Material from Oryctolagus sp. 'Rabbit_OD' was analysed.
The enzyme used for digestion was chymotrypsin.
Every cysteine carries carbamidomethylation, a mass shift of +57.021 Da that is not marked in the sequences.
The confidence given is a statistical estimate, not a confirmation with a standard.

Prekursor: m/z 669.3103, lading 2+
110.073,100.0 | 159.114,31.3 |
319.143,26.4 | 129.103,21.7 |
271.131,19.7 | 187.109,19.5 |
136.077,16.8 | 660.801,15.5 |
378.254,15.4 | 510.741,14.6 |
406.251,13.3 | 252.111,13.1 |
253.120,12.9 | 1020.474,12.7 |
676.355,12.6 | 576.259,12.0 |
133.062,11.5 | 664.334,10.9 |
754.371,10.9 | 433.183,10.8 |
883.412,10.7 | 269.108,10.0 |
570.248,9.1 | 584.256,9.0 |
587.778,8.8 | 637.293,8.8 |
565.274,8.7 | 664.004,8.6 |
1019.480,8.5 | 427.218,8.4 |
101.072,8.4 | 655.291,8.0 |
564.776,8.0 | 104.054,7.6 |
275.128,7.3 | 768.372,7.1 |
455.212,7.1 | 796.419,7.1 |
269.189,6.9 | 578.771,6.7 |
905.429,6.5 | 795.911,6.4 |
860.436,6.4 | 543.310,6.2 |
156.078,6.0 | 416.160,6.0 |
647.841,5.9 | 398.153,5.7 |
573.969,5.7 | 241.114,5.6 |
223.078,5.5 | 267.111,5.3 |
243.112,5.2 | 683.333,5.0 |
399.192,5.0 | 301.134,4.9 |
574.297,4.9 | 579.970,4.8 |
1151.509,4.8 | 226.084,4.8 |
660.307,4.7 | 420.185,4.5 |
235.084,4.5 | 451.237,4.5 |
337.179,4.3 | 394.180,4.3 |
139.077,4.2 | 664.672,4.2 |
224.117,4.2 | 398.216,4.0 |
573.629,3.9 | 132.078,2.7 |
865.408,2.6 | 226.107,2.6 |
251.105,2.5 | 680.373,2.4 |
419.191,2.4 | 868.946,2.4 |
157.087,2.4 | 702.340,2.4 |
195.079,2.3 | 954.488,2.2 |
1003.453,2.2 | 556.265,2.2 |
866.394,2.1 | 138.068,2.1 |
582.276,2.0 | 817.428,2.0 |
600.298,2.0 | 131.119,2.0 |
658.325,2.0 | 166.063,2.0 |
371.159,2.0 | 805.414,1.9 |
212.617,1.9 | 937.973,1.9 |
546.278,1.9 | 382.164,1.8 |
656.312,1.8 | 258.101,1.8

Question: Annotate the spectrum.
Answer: 104.054 [imm. M] | 110.073 [imm. H] | 136.077 [imm. Y] | 159.114 [a2] | 187.109 [b2] | 224.117 [int. HN-CO] | 241.114 [int. MH-CO] | 252.111 [int. HN] | 267.111 [int. HE] | 269.108 [int. MH] | 301.134 [y2-H2O] | 319.143 [y2] | 398.153 [int. MHE] | 416.160 [y3-NH3] | 427.218 [a4] | 433.183 [y3] | 451.237 [int. HEAL] | 455.212 [b4] | 510.741 [y8 2+] | 570.248 [y4] | 576.259 [y9 2+] | 578.771 [b10 2+] | 584.256 [b5] | 655.291 [b6] | 660.307 [precursor-H2O 2+] | 660.801 [precursor-NH3 2+] | 683.333 [y5] | 754.371 [y6] | 768.372 [b7] | 865.408 [y7-H2O] | 866.394 [y7-NH3] | 883.412 [y7] | 905.429 [b8] | 1003.453 [y8-NH3] | 1019.480 [b9] | 1020.474 [y8] | 1151.509 [y9]

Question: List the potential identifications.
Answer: SVMHEALHNHY (confident)